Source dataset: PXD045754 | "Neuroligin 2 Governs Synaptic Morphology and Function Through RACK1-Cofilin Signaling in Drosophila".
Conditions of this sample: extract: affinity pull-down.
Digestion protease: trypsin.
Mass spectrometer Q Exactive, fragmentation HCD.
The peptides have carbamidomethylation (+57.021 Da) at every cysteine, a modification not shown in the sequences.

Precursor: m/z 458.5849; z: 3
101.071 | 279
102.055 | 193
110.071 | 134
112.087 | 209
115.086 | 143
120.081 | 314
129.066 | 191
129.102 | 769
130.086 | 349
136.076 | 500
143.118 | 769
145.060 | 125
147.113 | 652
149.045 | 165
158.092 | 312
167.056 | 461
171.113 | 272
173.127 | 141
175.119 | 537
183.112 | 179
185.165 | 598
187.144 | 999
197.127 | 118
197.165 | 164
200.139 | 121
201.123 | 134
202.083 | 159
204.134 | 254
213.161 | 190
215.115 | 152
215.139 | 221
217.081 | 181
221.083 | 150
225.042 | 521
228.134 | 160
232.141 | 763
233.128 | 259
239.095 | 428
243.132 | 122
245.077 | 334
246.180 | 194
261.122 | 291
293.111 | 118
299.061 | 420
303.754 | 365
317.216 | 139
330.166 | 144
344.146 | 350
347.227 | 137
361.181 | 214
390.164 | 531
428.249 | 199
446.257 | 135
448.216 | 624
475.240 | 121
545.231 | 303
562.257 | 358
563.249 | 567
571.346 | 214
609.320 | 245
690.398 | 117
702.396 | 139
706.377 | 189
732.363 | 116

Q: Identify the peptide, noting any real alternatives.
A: KSELLAGLNSEGR (prob. 99%)

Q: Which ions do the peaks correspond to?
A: Imm-E (102.055) | Imm-R-NH3 (112.087) | y1-NH3 (158.092) | y1 (175.119) | y2-NH3 (215.115) | y2 (232.141) | y3 (361.181) | y4 (448.216) | y5-NH3 (545.231) | y5 (562.257) | b5 (571.346) | y7 (732.363)

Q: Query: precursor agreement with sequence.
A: With a calculated m/z of 458.5843, the error comes to +1.3 ppm.